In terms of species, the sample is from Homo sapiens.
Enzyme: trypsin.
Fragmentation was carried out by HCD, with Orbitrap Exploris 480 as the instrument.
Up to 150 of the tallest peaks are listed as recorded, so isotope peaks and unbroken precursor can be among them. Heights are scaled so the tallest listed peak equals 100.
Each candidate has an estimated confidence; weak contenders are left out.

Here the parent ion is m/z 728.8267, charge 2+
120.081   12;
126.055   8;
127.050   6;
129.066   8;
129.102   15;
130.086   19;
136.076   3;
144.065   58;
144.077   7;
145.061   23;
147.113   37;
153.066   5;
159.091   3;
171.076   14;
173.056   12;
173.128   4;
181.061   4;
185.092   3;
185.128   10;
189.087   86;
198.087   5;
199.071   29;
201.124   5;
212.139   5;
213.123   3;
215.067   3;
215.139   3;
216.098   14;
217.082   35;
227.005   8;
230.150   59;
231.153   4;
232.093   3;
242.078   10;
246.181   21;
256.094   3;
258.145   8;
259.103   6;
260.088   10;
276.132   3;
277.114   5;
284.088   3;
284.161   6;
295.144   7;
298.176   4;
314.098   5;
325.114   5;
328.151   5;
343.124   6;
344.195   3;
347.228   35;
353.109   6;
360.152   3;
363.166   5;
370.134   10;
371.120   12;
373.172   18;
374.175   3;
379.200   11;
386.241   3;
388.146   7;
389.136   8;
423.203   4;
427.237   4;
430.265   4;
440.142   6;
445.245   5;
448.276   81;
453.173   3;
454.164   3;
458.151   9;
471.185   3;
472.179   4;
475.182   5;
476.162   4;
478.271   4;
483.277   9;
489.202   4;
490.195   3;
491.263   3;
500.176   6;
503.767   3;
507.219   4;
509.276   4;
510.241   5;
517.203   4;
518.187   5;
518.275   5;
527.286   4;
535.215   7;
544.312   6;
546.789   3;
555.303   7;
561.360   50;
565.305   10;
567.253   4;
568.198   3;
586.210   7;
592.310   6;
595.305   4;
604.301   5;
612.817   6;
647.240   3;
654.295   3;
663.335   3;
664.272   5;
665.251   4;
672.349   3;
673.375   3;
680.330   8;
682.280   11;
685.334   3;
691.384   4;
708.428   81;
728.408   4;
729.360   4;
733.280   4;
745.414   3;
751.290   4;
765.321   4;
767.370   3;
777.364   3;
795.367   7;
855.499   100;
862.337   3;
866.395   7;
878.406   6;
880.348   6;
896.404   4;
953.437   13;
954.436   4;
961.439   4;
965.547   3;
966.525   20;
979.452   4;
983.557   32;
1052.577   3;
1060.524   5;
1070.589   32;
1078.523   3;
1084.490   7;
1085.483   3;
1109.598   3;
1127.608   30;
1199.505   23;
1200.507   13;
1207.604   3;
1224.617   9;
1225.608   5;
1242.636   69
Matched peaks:
| m/z | ion |
|---|---|
| 147.113 | y1 |
| 379.200 | y3 |
| 478.271 | y4 |
| 565.305 | y5 |
| 680.330 | y6 |
| 866.395 | y7 |
| 953.437 | y8 |
| 1084.490 | y9 |
| 1199.505 | y10 |
| 145.061 | b1 |
| 258.145 | b2 |
| 373.172 | b3 |
| 129.102 | y1-H2O |
| 130.086 | y1-NH3 |
| 230.150 | a2 |
| 159.091 | Imm-W |
| 231.153 | a2 isotope |
| 374.175 | b3 isotope |
| 954.436 | y8 isotope |
| 1200.507 | y10 isotope |
Peptide call: [Carbamidomethyl]-SIDMSWDSVTMK
How sure: 85%
Elemental formula: C61H97N15O22S2 | Monoisotopic mass: 1455.6374 Da | Backbone bonds with an ion: 10 of 11 | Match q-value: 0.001 | From protein: Poly(U)-binding-splicing factor PUF60 (PUF60, Q9UHX1) | Neutral mass: 1455.639 Da